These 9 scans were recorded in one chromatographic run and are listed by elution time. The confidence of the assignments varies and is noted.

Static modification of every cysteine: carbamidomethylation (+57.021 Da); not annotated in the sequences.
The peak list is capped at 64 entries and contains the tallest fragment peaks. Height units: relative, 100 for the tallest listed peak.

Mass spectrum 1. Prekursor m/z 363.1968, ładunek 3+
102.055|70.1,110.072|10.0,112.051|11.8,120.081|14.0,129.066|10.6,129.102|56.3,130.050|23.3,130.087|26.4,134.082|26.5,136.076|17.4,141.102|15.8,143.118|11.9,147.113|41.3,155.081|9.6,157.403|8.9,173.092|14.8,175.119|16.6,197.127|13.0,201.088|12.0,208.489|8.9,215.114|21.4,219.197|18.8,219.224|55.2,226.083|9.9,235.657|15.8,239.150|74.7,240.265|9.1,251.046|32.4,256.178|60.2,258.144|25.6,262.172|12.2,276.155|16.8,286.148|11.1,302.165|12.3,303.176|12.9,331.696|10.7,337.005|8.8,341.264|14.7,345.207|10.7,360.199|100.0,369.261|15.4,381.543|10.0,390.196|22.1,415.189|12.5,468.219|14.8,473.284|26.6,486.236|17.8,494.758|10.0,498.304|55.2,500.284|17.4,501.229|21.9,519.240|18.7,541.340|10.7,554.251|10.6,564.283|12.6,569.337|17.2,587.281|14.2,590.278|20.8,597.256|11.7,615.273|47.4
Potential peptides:
* VRIEAENEK	0.99
Elemental formula: C45H78N14O17
Share of listed intensity explained: 43%
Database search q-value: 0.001
Measured neutral mass: 1086.569 Da
Fragment annotation:
102.055|70.1 "Imm-E",110.072|10.0 "unassigned",112.051|11.8 "unassigned",120.081|14.0 "b2-NH3++",129.066|10.6 "unassigned",129.102|56.3 "y1-H2O+",130.050|23.3 "unassigned",130.087|26.4 "y1-NH3+",134.082|26.5 "unassigned",136.076|17.4 "unassigned",141.102|15.8 "unassigned",143.118|11.9 "unassigned",147.113|41.3 "y1+",155.081|9.6 "unassigned",157.403|8.9 "unassigned",173.092|14.8 "unassigned",175.119|16.6 "unassigned",197.127|13.0 "unassigned",201.088|12.0 "unassigned",208.489|8.9 "unassigned",215.114|21.4 "unassigned",219.197|18.8 "unassigned",219.224|55.2 "unassigned",226.083|9.9 "unassigned",235.657|15.8 "unassigned",239.150|74.7 "b2-NH3+",240.265|9.1 "unassigned",251.046|32.4 "unassigned",256.178|60.2 "b2+",258.144|25.6 "y2-H2O+",262.172|12.2 "unassigned",276.155|16.8 "y2+",286.148|11.1 "unassigned",302.165|12.3 "unassigned",303.176|12.9 "unassigned",331.696|10.7 "unassigned",337.005|8.8 "unassigned",341.264|14.7 "a3+",345.207|10.7 "unassigned",360.199|100.0 "unassigned",369.261|15.4 "b3+",381.543|10.0 "unassigned",390.196|22.1 "y3+",415.189|12.5 "unassigned",468.219|14.8 "unassigned",473.284|26.6 "unassigned",486.236|17.8 "unassigned",494.758|10.0 "y8++",498.304|55.2 "b4+",500.284|17.4 "unassigned",501.229|21.9 "y4-H2O+",519.240|18.7 "y4+",541.340|10.7 "unassigned",554.251|10.6 "unassigned",564.283|12.6 "unassigned",569.337|17.2 "b5+",587.281|14.2 "unassigned",590.278|20.8 "y5+",597.256|11.7 "unassigned",615.273|47.4 "unassigned"

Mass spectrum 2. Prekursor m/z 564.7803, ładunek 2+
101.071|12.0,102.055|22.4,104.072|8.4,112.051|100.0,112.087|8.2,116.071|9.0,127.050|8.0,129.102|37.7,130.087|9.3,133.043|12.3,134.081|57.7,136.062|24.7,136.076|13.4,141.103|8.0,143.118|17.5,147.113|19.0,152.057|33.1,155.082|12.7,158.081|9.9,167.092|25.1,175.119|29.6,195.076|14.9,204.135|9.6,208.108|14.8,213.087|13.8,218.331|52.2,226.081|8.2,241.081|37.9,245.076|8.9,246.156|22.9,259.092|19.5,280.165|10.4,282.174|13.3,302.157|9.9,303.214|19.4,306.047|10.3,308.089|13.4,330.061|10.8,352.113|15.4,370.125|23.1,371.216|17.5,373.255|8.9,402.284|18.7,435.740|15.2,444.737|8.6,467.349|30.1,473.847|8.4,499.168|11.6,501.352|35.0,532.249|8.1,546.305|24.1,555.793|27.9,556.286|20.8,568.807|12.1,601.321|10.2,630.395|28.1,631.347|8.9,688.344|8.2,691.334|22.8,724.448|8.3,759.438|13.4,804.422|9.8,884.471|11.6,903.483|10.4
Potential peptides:
* [-17.0265]-QEEEEVVRK	0.99
Elemental formula: C47H77N13O19
Share of listed intensity explained: 30%
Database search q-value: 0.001
Measured neutral mass: 1127.546 Da
Fragment annotation:
101.071|12.0 "Imm-Q",102.055|22.4 "Imm-E",104.072|8.4 "unassigned",112.051|100.0 "unassigned",112.087|8.2 "Imm-R-NH3",116.071|9.0 "unassigned",127.050|8.0 "unassigned",129.102|37.7 "y1-H2O+",130.087|9.3 "y1-NH3+",133.043|12.3 "unassigned",134.081|57.7 "unassigned",136.062|24.7 "unassigned",136.076|13.4 "unassigned",141.103|8.0 "unassigned",143.118|17.5 "unassigned",147.113|19.0 "y1+",152.057|33.1 "unassigned",155.082|12.7 "unassigned",158.081|9.9 "unassigned",167.092|25.1 "unassigned",175.119|29.6 "unassigned",195.076|14.9 "unassigned",204.135|9.6 "unassigned",208.108|14.8 "unassigned",213.087|13.8 "a2+",218.331|52.2 "unassigned",226.081|8.2 "unassigned",241.081|37.9 "b2+",245.076|8.9 "unassigned",246.156|22.9 "unassigned",259.092|19.5 "unassigned",280.165|10.4 "unassigned",282.174|13.3 "unassigned",302.157|9.9 "unassigned",303.214|19.4 "y2+",306.047|10.3 "unassigned",308.089|13.4 "unassigned",330.061|10.8 "unassigned",352.113|15.4 "b3-H2O+",370.125|23.1 "b3+",371.216|17.5 "y6-H2O++",373.255|8.9 "unassigned",402.284|18.7 "y3+",435.740|15.2 "y7-H2O++",444.737|8.6 "unassigned",467.349|30.1 "unassigned",473.847|8.4 "unassigned",499.168|11.6 "b4+",501.352|35.0 "y4+",532.249|8.1 "unassigned",546.305|24.1 "unassigned",555.793|27.9 "unassigned",556.286|20.8 "unassigned",568.807|12.1 "unassigned",601.321|10.2 "unassigned",630.395|28.1 "y5+",631.347|8.9 "unassigned",688.344|8.2 "unassigned",691.334|22.8 "unassigned",724.448|8.3 "unassigned",759.438|13.4 "y6+",804.422|9.8 "unassigned",884.471|11.6 "unassigned",903.483|10.4 "unassigned"

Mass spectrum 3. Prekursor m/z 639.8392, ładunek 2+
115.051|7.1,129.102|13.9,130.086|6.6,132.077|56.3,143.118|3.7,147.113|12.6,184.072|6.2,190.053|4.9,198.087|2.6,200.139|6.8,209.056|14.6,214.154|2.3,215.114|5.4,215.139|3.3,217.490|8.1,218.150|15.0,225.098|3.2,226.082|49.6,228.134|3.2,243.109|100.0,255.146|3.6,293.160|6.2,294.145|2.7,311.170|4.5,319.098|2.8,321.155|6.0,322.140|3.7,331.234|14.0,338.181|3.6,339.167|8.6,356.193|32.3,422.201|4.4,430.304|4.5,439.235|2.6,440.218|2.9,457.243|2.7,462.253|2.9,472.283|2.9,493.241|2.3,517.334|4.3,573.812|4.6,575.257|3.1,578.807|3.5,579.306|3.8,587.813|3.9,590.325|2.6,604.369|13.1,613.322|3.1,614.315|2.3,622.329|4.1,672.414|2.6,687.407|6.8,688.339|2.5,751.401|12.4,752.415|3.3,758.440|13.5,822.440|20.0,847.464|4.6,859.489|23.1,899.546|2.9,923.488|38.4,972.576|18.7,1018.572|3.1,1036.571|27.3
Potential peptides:
* NQLTAM[+15.9949]SSVLAK	0.99
Elemental formula: C53H95N15O19S
Share of listed intensity explained: 71%
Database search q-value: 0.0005
Measured neutral mass: 1277.664 Da
Fragment annotation:
115.051|7.1 "unassigned",129.102|13.9 "y1-H2O+",130.086|6.6 "y1-NH3+",132.077|56.3 "unassigned",143.118|3.7 "unassigned",147.113|12.6 "y1+",184.072|6.2 "unassigned",190.053|4.9 "unassigned",198.087|2.6 "unassigned",200.139|6.8 "y2-H2O+",209.056|14.6 "unassigned",214.154|2.3 "unassigned",215.114|5.4 "a2+",215.139|3.3 "LT internal",217.490|8.1 "unassigned",218.150|15.0 "y2+",225.098|3.2 "b2-H2O+",226.082|49.6 "b2-NH3+",228.134|3.2 "unassigned",243.109|100.0 "b2+",255.146|3.6 "unassigned",293.160|6.2 "unassigned",294.145|2.7 "unassigned",311.170|4.5 "unassigned",319.098|2.8 "unassigned",321.155|6.0 "unassigned",322.140|3.7 "unassigned",331.234|14.0 "y3+",338.181|3.6 "b3-H2O+",339.167|8.6 "b3-NH3+",356.193|32.3 "b3+",422.201|4.4 "unassigned",430.304|4.5 "y4+",439.235|2.6 "b4-H2O+",440.218|2.9 "b4-NH3+",457.243|2.7 "b4+",462.253|2.9 "unassigned",472.283|2.9 "unassigned",493.241|2.3 "unassigned",517.334|4.3 "y5+",573.812|4.6 "y11-H2O++",575.257|3.1 "unassigned",578.807|3.5 "unassigned",579.306|3.8 "unassigned",587.813|3.9 "unassigned",590.325|2.6 "unassigned",604.369|13.1 "y6+",613.322|3.1 "unassigned",614.315|2.3 "unassigned",622.329|4.1 "unassigned",672.414|2.6 "unassigned",687.407|6.8 "y7-CH4SO+",688.339|2.5 "unassigned",751.401|12.4 "y7+",752.415|3.3 "unassigned",758.440|13.5 "y8-CH4SO+",822.440|20.0 "y8+",847.464|4.6 "unassigned",859.489|23.1 "y9-CH4SO+",899.546|2.9 "unassigned",923.488|38.4 "y9+",972.576|18.7 "y10-CH4SO+",1018.572|3.1 "unassigned",1036.571|27.3 "y10+"

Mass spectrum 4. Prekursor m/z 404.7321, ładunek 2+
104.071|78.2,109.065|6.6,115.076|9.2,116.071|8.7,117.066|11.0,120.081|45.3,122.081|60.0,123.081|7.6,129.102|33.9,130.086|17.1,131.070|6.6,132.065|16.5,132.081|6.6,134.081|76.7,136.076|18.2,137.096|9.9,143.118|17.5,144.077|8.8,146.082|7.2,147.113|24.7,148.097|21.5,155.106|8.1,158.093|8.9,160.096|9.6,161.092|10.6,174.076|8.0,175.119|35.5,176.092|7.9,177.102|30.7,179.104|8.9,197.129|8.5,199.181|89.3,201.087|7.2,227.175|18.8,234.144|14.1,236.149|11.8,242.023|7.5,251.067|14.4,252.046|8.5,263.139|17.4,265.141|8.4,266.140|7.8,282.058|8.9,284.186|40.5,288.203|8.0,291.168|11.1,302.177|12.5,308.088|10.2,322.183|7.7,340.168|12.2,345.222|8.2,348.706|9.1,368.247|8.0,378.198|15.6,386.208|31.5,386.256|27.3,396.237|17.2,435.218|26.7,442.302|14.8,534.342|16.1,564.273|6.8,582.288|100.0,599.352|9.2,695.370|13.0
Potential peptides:
* LLFGSGSK	0.99
Elemental formula: C37H61N9O11
Share of listed intensity explained: 33%
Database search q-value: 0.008
Measured neutral mass: 807.450 Da
Fragment annotation:
104.071|78.2 "unassigned",109.065|6.6 "unassigned",115.076|9.2 "unassigned",116.071|8.7 "unassigned",117.066|11.0 "unassigned",120.081|45.3 "Imm-F",122.081|60.0 "unassigned",123.081|7.6 "unassigned",129.102|33.9 "y1-H2O+",130.086|17.1 "y1-NH3+",131.070|6.6 "unassigned",132.065|16.5 "unassigned",132.081|6.6 "unassigned",134.081|76.7 "unassigned",136.076|18.2 "unassigned",137.096|9.9 "unassigned",143.118|17.5 "unassigned",144.077|8.8 "unassigned",146.082|7.2 "unassigned",147.113|24.7 "y1+",148.097|21.5 "unassigned",155.106|8.1 "unassigned",158.093|8.9 "unassigned",160.096|9.6 "unassigned",161.092|10.6 "unassigned",174.076|8.0 "unassigned",175.119|35.5 "unassigned",176.092|7.9 "unassigned",177.102|30.7 "unassigned",179.104|8.9 "unassigned",197.129|8.5 "unassigned",199.181|89.3 "a2+",201.087|7.2 "unassigned",227.175|18.8 "b2+",234.144|14.1 "y2+",236.149|11.8 "unassigned",242.023|7.5 "unassigned",251.067|14.4 "unassigned",252.046|8.5 "unassigned",263.139|17.4 "unassigned",265.141|8.4 "unassigned",266.140|7.8 "unassigned",282.058|8.9 "unassigned",284.186|40.5 "unassigned",288.203|8.0 "unassigned",291.168|11.1 "y3+",302.177|12.5 "unassigned",308.088|10.2 "unassigned",322.183|7.7 "unassigned",340.168|12.2 "unassigned",345.222|8.2 "unassigned",348.706|9.1 "unassigned",368.247|8.0 "unassigned",378.198|15.6 "y4+",386.208|31.5 "unassigned",386.256|27.3 "unassigned",396.237|17.2 "unassigned",435.218|26.7 "y5+",442.302|14.8 "unassigned",534.342|16.1 "unassigned",564.273|6.8 "y6-H2O+",582.288|100.0 "y6+",599.352|9.2 "unassigned",695.370|13.0 "y7+"

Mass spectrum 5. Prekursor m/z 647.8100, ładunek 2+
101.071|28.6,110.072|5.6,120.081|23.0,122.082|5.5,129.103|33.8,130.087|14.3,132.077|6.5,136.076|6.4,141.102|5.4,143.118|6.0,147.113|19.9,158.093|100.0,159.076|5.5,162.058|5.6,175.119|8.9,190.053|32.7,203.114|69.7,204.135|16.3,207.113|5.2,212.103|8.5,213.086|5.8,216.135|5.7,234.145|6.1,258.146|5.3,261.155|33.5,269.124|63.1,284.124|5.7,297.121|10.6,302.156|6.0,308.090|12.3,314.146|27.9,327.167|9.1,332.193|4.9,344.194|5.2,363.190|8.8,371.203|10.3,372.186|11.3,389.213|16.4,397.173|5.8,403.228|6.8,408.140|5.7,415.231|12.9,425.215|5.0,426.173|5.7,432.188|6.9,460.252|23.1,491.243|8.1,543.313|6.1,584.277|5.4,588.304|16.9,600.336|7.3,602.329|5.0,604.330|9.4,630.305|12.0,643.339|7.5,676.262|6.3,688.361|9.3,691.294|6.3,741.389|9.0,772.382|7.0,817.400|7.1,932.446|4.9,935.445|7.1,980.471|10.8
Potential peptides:
* [-17.0265]-QWQQHIQSEK	0.90
Elemental formula: C57H83N17O18
Share of listed intensity explained: 21%
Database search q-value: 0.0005
Measured neutral mass: 1293.605 Da
Fragment annotation:
101.071|28.6 "Imm-Q",110.072|5.6 "Imm-H",120.081|23.0 "unassigned",122.082|5.5 "unassigned",129.103|33.8 "y1-H2O+",130.087|14.3 "y1-NH3+",132.077|6.5 "unassigned",136.076|6.4 "unassigned",141.102|5.4 "unassigned",143.118|6.0 "unassigned",147.113|19.9 "y1+",158.093|100.0 "unassigned",159.076|5.5 "unassigned",162.058|5.6 "unassigned",175.119|8.9 "unassigned",190.053|32.7 "unassigned",203.114|69.7 "unassigned",204.135|16.3 "unassigned",207.113|5.2 "unassigned",212.103|8.5 "unassigned",213.086|5.8 "unassigned",216.135|5.7 "unassigned",234.145|6.1 "unassigned",258.146|5.3 "y2-H2O+",261.155|33.5 "unassigned",269.124|63.1 "unassigned",284.124|5.7 "unassigned",297.121|10.6 "unassigned",302.156|6.0 "unassigned",308.090|12.3 "unassigned",314.146|27.9 "unassigned",327.167|9.1 "unassigned",332.193|4.9 "unassigned",344.194|5.2 "unassigned",363.190|8.8 "y3+",371.203|10.3 "y6++",372.186|11.3 "unassigned",389.213|16.4 "unassigned",397.173|5.8 "unassigned",403.228|6.8 "unassigned",408.140|5.7 "unassigned",415.231|12.9 "unassigned",425.215|5.0 "unassigned",426.173|5.7 "b3+",432.188|6.9 "unassigned",460.252|23.1 "unassigned",491.243|8.1 "y4+",543.313|6.1 "unassigned",584.277|5.4 "unassigned",588.304|16.9 "unassigned",600.336|7.3 "unassigned",602.329|5.0 "unassigned",604.330|9.4 "y5+",630.305|12.0 "unassigned",643.339|7.5 "unassigned",676.262|6.3 "unassigned",688.361|9.3 "unassigned",691.294|6.3 "b5+",741.389|9.0 "y6+",772.382|7.0 "unassigned",817.400|7.1 "unassigned",932.446|4.9 "b7+",935.445|7.1 "unassigned",980.471|10.8 "y8-NH3+"

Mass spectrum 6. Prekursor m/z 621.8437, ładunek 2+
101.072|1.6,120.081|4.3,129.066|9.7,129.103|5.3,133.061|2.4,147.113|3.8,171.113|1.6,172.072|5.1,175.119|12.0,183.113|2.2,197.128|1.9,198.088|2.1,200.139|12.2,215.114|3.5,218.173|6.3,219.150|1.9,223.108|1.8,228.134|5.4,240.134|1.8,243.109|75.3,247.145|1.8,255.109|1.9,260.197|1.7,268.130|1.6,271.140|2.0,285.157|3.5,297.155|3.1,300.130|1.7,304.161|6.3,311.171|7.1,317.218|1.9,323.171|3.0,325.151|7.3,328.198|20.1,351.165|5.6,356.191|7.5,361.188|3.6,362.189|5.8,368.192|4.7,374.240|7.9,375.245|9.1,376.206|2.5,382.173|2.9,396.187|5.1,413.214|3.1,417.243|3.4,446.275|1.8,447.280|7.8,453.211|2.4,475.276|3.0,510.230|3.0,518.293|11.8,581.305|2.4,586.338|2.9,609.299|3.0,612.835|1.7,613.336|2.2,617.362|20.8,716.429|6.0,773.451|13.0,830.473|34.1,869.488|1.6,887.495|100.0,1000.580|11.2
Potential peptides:
* AGNLGGGVVTIER	0.99
Elemental formula: C52H91N17O18
Share of listed intensity explained: 76%
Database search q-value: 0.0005
Measured neutral mass: 1241.673 Da
Fragment annotation:
101.072|1.6 "a2+",120.081|4.3 "unassigned",129.066|9.7 "b2+",129.103|5.3 "unassigned",133.061|2.4 "unassigned",147.113|3.8 "unassigned",171.113|1.6 "LG internal",172.072|5.1 "GN internal",175.119|12.0 "y1+",183.113|2.2 "unassigned",197.128|1.9 "unassigned",198.088|2.1 "unassigned",200.139|12.2 "NL-CO internal",215.114|3.5 "a3+",218.173|6.3 "unassigned",219.150|1.9 "unassigned",223.108|1.8 "unassigned",228.134|5.4 "NL internal",240.134|1.8 "unassigned",243.109|75.3 "b3+",247.145|1.8 "unassigned",255.109|1.9 "unassigned",260.197|1.7 "unassigned",268.130|1.6 "unassigned",271.140|2.0 "GGGV internal",285.157|3.5 "GNL internal",297.155|3.1 "unassigned",300.130|1.7 "unassigned",304.161|6.3 "y2+",311.171|7.1 "unassigned",317.218|1.9 "unassigned",323.171|3.0 "unassigned",325.151|7.3 "unassigned",328.198|20.1 "a4+",351.165|5.6 "unassigned",356.191|7.5 "b4+",361.188|3.6 "unassigned",362.189|5.8 "unassigned",368.192|4.7 "unassigned",374.240|7.9 "unassigned",375.245|9.1 "unassigned",376.206|2.5 "unassigned",382.173|2.9 "unassigned",396.187|5.1 "b5-NH3+",413.214|3.1 "b5+",417.243|3.4 "y3+",446.275|1.8 "unassigned",447.280|7.8 "unassigned",453.211|2.4 "b6-NH3+",475.276|3.0 "unassigned",510.230|3.0 "b7-NH3+",518.293|11.8 "y4+",581.305|2.4 "unassigned",586.338|2.9 "unassigned",609.299|3.0 "b8-NH3+",612.835|1.7 "p-H2O++",613.336|2.2 "p-NH3++",617.362|20.8 "y5+",716.429|6.0 "y6+",773.451|13.0 "y7+",830.473|34.1 "y8+",869.488|1.6 "y9-H2O+",887.495|100.0 "y9+",1000.580|11.2 "y10+"

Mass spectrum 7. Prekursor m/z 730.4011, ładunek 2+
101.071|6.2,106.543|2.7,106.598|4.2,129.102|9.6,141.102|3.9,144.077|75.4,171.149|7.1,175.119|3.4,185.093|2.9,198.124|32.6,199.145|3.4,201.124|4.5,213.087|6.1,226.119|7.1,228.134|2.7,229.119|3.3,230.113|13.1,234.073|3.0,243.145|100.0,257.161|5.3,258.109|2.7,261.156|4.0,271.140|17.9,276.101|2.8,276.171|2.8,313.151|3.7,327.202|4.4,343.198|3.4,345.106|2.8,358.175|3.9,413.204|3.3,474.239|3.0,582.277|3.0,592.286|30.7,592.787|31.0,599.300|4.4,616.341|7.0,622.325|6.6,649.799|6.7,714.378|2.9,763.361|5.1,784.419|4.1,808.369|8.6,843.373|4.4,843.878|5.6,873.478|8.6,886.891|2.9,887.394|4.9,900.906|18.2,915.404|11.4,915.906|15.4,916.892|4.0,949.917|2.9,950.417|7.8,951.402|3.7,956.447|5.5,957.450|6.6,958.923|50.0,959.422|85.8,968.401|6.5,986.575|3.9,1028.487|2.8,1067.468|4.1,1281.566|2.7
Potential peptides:
* VVQM[+15.9949]LGSLGGQINK	0.90
Elemental formula: C62H110N18O20S
Share of listed intensity explained: 22%
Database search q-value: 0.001
Measured neutral mass: 1458.788 Da
Fragment annotation:
101.071|6.2 "Imm-Q",106.543|2.7 "unassigned",106.598|4.2 "unassigned",129.102|9.6 "y1-H2O+",141.102|3.9 "unassigned",144.077|75.4 "unassigned",171.149|7.1 "a2+",175.119|3.4 "unassigned",185.093|2.9 "unassigned",198.124|32.6 "unassigned",199.145|3.4 "b2+",201.124|4.5 "unassigned",213.087|6.1 "unassigned",226.119|7.1 "unassigned",228.134|2.7 "unassigned",229.119|3.3 "unassigned",230.113|13.1 "unassigned",234.073|3.0 "unassigned",243.145|100.0 "y2-H2O+",257.161|5.3 "unassigned",258.109|2.7 "unassigned",261.156|4.0 "y2+",271.140|17.9 "unassigned",276.101|2.8 "unassigned",276.171|2.8 "unassigned",313.151|3.7 "unassigned",327.202|4.4 "b3+",343.198|3.4 "unassigned",345.106|2.8 "unassigned",358.175|3.9 "unassigned",413.204|3.3 "unassigned",474.239|3.0 "b4+",582.277|3.0 "unassigned",592.286|30.7 "unassigned",592.787|31.0 "unassigned",599.300|4.4 "unassigned",616.341|7.0 "y6+",622.325|6.6 "y12-H2O++",649.799|6.7 "unassigned",714.378|2.9 "unassigned",763.361|5.1 "unassigned",784.419|4.1 "unassigned",808.369|8.6 "unassigned",843.373|4.4 "unassigned",843.878|5.6 "unassigned",873.478|8.6 "y9+",886.891|2.9 "unassigned",887.394|4.9 "unassigned",900.906|18.2 "unassigned",915.404|11.4 "unassigned",915.906|15.4 "unassigned",916.892|4.0 "unassigned",949.917|2.9 "unassigned",950.417|7.8 "unassigned",951.402|3.7 "unassigned",956.447|5.5 "unassigned",957.450|6.6 "unassigned",958.923|50.0 "unassigned",959.422|85.8 "unassigned",968.401|6.5 "unassigned",986.575|3.9 "unassigned",1028.487|2.8 "unassigned",1067.468|4.1 "unassigned",1281.566|2.7 "unassigned"

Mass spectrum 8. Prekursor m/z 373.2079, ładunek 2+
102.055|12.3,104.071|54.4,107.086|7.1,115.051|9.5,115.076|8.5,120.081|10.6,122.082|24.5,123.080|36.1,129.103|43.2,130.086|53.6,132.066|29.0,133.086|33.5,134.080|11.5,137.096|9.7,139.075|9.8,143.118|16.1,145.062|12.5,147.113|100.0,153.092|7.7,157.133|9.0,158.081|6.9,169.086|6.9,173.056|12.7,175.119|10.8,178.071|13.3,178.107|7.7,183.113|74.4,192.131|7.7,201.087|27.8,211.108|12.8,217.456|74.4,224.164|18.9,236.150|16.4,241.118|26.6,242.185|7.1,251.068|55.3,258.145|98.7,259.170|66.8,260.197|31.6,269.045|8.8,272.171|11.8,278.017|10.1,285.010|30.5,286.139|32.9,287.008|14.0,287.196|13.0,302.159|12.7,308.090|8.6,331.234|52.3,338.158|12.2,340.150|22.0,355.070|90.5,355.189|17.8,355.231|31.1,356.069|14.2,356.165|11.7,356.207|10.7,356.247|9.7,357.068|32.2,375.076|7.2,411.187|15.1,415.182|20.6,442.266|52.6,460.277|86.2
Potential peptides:
* VADEALK	0.80
* anything else	0.20
Measured neutral mass: 744.401 Da
Fragment annotation:
102.055|12.3 "Imm-E",104.071|54.4 "unassigned",107.086|7.1 "unassigned",115.051|9.5 "unassigned",115.076|8.5 "unassigned",120.081|10.6 "unassigned",122.082|24.5 "unassigned",123.080|36.1 "unassigned",129.103|43.2 "y1-H2O+",130.086|53.6 "y1-NH3+",132.066|29.0 "unassigned",133.086|33.5 "unassigned",134.080|11.5 "unassigned",137.096|9.7 "unassigned",139.075|9.8 "unassigned",143.118|16.1 "a2+",145.062|12.5 "unassigned",147.113|100.0 "y1+",153.092|7.7 "unassigned",157.133|9.0 "unassigned",158.081|6.9 "unassigned",169.086|6.9 "unassigned",173.056|12.7 "unassigned",175.119|10.8 "unassigned",178.071|13.3 "unassigned",178.107|7.7 "unassigned",183.113|74.4 "unassigned",192.131|7.7 "unassigned",201.087|27.8 "unassigned",211.108|12.8 "unassigned",217.456|74.4 "unassigned",224.164|18.9 "unassigned",236.150|16.4 "unassigned",241.118|26.6 "unassigned",242.185|7.1 "y2-H2O+",251.068|55.3 "unassigned",258.145|98.7 "a3+",259.170|66.8 "unassigned",260.197|31.6 "y2+",269.045|8.8 "unassigned",272.171|11.8 "unassigned",278.017|10.1 "unassigned",285.010|30.5 "unassigned",286.139|32.9 "b3+",287.008|14.0 "unassigned",287.196|13.0 "unassigned",302.159|12.7 "unassigned",308.090|8.6 "unassigned",331.234|52.3 "y3+",338.158|12.2 "unassigned",340.150|22.0 "unassigned",355.070|90.5 "unassigned",355.189|17.8 "unassigned",355.231|31.1 "unassigned",356.069|14.2 "unassigned",356.165|11.7 "unassigned",356.207|10.7 "unassigned",356.247|9.7 "unassigned",357.068|32.2 "unassigned",375.076|7.2 "unassigned",411.187|15.1 "unassigned",415.182|20.6 "b4+",442.266|52.6 "y4-H2O+",460.277|86.2 "y4+"

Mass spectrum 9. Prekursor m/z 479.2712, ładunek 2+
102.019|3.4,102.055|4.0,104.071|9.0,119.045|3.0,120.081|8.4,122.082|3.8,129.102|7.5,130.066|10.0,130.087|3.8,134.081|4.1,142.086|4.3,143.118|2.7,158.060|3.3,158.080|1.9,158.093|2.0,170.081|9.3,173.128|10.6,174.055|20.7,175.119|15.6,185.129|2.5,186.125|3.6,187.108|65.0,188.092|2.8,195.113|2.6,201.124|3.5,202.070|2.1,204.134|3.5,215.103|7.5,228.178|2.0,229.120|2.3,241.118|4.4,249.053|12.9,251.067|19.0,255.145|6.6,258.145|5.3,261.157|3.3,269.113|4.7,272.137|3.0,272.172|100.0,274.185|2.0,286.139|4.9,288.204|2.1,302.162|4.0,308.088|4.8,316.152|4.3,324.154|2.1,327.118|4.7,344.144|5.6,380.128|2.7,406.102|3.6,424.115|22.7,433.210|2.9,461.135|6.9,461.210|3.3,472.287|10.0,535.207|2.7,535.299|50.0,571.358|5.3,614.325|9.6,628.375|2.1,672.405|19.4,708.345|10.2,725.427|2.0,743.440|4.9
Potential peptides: no confident match
Measured neutral mass: 956.528 Da

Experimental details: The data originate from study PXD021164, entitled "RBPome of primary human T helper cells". The origin of the sample is Homo sapiens. Recorded for this sample: material: CD4+ T helper cells (TH0 culture); treatment: UV crosslinking; extract: oligo-dT RNA interactome capture eluate, RNase treated. The enzyme used for digestion was trypsin. Acquired on Q Exactive HF with HCD.